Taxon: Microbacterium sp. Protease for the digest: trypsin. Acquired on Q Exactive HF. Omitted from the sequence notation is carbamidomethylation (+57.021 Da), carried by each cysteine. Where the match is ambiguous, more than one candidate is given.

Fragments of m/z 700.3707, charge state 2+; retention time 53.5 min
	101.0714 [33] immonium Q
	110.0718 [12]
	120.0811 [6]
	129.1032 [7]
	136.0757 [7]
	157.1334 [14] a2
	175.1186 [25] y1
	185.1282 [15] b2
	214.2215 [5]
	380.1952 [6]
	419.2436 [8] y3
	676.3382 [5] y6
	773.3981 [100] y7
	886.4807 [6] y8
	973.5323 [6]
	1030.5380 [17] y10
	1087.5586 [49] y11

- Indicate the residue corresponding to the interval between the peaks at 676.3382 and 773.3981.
  Spacing 97.0599 -> proline (P), residue mass 97.0528.

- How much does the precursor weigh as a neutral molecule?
  1398.727 Da, i.e. (m/z − 1.00728) × 2.

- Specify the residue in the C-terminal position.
  Arginine (R)

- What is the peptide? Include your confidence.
  1. LAQGGSIPAADMLR (prob. 0.99)